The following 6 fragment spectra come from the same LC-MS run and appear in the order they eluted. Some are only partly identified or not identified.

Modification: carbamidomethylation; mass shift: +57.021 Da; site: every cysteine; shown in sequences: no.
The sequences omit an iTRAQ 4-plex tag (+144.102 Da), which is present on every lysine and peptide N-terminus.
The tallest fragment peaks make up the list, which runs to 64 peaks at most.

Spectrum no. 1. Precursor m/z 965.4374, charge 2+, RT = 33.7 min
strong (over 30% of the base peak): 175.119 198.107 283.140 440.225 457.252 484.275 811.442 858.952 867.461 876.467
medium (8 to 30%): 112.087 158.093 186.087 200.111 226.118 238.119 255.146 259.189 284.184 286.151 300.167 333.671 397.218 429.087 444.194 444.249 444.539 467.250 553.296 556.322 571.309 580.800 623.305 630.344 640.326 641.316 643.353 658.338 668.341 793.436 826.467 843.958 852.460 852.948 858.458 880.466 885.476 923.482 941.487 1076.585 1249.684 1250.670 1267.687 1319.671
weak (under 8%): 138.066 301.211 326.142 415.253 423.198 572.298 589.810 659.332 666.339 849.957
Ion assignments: y1+ = 175.119; y4+ = 457.252; y5+ = 556.322; y6+ = 643.353; y8+ = 811.442; b1+ = 301.211; b2+ = 415.253; y1-NH3+ = 158.093; y2-NH3+ = 286.151; y4-NH3+ = 440.225; y8-H2O+ = 793.436; y8-H2O++ = 397.218; y9-H3PO4+ = 880.466; y11-H3PO4+ = 1076.585; b3-H2O+ = 484.275; b4-H2O+ = 571.309; b5-H3PO4+ = 658.338; int. PGQ = 283.140; imm. R-NH3 = 112.087
Best hit: RNSSS(+79.97)PVS(+79.97)PASVPGQR
Certainty: 85%
Other contenders: RNS(+79.97)SSPVS(+79.97)PASVPGQR (prob. 10%)
Modifications: phosphorylation on S5 and phosphorylation on S8
Chemical formula: C70[13C]3H126N25[15N]O31P2
Monoisotopic mass: 1928.8629 Da
Cleavages seen: 7 of 15

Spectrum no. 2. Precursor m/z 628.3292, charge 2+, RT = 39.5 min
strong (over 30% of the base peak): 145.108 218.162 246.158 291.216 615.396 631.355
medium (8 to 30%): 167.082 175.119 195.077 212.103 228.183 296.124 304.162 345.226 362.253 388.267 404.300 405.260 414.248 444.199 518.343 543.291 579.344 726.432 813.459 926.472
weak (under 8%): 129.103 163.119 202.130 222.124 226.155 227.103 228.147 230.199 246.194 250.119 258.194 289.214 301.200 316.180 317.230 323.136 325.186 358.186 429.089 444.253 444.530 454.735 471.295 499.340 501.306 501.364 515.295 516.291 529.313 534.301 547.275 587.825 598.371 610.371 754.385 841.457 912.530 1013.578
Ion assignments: y1+ = 291.216; y2+ = 404.300; y3+ = 518.343; y4+ = 615.396; b1+ = 246.158; b2+ = 345.226; y4-NH3+ = 598.371; y5-H2O+ = 726.432; y6-H3PO4+ = 813.459; y7-H3PO4+ = 912.530; b3-H3PO4+ = 414.248; b4-H3PO4+ = 543.291; b6-H3PO4+ = 754.385; a1+ = 218.162; a2+ = 317.230; precursor-H3PO4++ = 579.344; int. PN = 212.103; int. EP = 227.103; int. PNL = 325.186; whole tag = 145.108
Best hit: TVS(+79.97)EPNLK
Certainty: 99%
Other contenders: none in contention
Modifications: phosphorylation on S3
Chemical formula: C46[13C]6H91N12[15N]2O19P
Monoisotopic mass: 1254.6465 Da
Cleavages seen: 6 of 7
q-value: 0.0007

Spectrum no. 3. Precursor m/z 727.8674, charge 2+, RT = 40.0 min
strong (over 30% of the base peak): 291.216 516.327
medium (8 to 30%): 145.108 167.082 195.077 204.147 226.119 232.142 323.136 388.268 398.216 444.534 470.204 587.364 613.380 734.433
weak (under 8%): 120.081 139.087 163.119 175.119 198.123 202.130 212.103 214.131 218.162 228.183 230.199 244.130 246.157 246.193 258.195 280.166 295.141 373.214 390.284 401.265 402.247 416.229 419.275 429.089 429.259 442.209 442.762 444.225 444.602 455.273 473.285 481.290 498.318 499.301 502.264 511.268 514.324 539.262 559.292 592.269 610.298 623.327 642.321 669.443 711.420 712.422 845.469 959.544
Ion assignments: y1+ = 291.216; y2+ = 419.275; y3+ = 516.327; y4+ = 587.364; y5+ = 734.433; y7+ = 959.544; b1+ = 232.142; y2-H2O+ = 401.265; y2-NH3+ = 402.247; y3-H2O+ = 498.318; y3-NH3+ = 499.301; y6-NH3+ = 845.469; b3-H3PO4+ = 398.216; b5-H3PO4+ = 623.327; a1+ = 204.147; int. PQ-CO = 198.123; int. PQ = 226.119; int. PQFA = 444.225; imm. F = 120.081; whole tag = 145.108
Best hit: SPS(+79.97)PQFAPQK
Certainty: 98%
Other contenders: none in contention
Modifications: phosphorylation on S3
Chemical formula: C57[13C]6H100N15[15N]2O20P
Monoisotopic mass: 1453.7210 Da
Cleavages seen: 7 of 9
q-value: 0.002

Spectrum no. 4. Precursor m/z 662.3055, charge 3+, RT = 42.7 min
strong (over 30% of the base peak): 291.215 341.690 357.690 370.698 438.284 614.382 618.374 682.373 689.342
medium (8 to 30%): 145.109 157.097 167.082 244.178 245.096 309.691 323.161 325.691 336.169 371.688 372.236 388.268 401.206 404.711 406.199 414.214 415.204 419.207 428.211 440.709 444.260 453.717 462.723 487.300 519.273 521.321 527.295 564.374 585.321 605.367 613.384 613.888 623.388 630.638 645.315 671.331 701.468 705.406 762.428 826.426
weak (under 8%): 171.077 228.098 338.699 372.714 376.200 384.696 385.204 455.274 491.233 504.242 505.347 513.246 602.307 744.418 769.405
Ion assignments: y1+ = 291.215; y2+ = 438.284; y3+ = 585.321; y4+ = 682.373; y4++ = 341.690; y5+ = 769.405; y5++ = 385.204; y6+ = 826.426; b1+ = 244.178; b2+ = 372.236; b3+ = 519.273; y3-CH4SO+ = 521.321; y4-CH4SO+ = 618.374; y4-CH4SO++ = 309.691; y5-CH4SO+ = 705.406; y5-H2O++ = 376.200; y6-CH4SO+ = 762.428; y6-H2O++ = 404.711; b3-CH4SO+ = 455.274; b4-H2O+ = 602.307; b5-H3PO4+ = 689.342; whole tag = 145.109
Best hit: VQM(+15.99)TS(+79.97)PSSTGSPM(+15.99)FK
Certainty: 70%
Other contenders: VQM(+15.99)T(+79.97)SPSSTGSPM(+15.99)FK (prob. 25%)

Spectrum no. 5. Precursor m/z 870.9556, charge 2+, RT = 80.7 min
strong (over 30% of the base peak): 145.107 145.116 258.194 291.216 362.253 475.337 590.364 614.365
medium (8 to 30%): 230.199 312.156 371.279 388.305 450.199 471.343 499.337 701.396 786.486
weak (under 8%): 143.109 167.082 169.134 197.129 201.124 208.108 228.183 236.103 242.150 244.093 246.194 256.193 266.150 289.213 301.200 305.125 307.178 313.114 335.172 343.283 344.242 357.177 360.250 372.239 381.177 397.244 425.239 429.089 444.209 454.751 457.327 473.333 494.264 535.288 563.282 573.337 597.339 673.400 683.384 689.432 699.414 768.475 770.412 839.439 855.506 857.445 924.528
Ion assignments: y1+ = 291.216; y2+ = 362.253; y3+ = 475.337; y4+ = 590.364; y5+ = 689.432; y6+ = 786.486; b1+ = 258.194; b2+ = 371.279; b3+ = 499.337; b4+ = 614.365; b5+ = 701.396; y2-H2O+ = 344.242; y3-H2O+ = 457.327; y4-NH3+ = 573.337; y6-H2O+ = 768.475; y7-H3PO4+ = 855.506; b4-NH3+ = 597.339; b5-H2O+ = 683.384; b6-H2O+ = 770.412; b7-H3PO4+ = 857.445; a1+ = 230.199; a2+ = 343.283; a3+ = 471.343; a5+ = 673.400; int. PV-CO = 169.134; int. PV = 197.129; int. LQ = 242.150; int. QD = 244.093; int. PVD = 312.156; int. LQD = 357.177; int. PVDL = 425.239; int. LQDS = 444.209
Best hit: LLQDSSS(+79.97)PVDLAK
Certainty: 95%
Other contenders: LLQDSS(+79.97)SPVDLAK (prob. 5%)
Modifications: phosphorylation on S7
Chemical formula: C67[13C]6H126N17[15N]2O27P
Monoisotopic mass: 1739.8950 Da
Cleavages seen: 11 of 12

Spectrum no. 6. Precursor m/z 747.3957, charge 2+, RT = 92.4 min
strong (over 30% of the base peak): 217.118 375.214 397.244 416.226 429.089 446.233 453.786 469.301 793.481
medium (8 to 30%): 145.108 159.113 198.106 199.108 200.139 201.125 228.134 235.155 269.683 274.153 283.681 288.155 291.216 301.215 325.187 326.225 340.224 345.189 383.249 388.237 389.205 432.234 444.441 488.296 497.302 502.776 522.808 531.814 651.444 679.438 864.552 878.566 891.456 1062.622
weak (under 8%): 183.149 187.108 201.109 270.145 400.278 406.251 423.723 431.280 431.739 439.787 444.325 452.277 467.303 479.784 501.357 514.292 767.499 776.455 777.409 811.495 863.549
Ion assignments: y2+ = 217.118; b1+ = 301.215; b2+ = 400.278; b5+ = 777.409; b6+ = 891.456; b6++ = 446.233; b7++ = 502.776; y2-H2O+ = 199.108; b2-NH3+ = 383.249; b3-H3PO4+ = 469.301; b5-H3PO4+ = 679.438; b6-H3PO4+ = 793.481; b6-H3PO4++ = 397.244; b7-H3PO4++ = 453.786; b8-H3PO4++ = 497.302; int. SV-CO = 159.113; int. SV = 187.108; int. LN-CO = 200.139; int. LS = 201.125; int. LN = 228.134; int. LSS-H2O = 270.145; int. LSS = 288.155; int. PLN = 325.187; whole tag = 145.108
Best hit: RVS(+79.97)PLNLSSVTP
Certainty: 99%
Other contenders: none in contention
Modifications: phosphorylation on S3
Chemical formula: C59[13C]3H109N17[15N]O22P
Monoisotopic mass: 1492.7772 Da
Cleavages seen: 6 of 11
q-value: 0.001

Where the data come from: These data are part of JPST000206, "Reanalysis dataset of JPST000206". The analysed material came from Homo sapiens. Experimental condition: strain: HCT116; material: cells; extract: IMAC phosphopeptide enrichment; itraq mix: metastatic clone (116, 117) and non-metastatic parent clone (114, 115). The digest was prepared with trypsin. Instrument = LTQ Orbitrap Velos.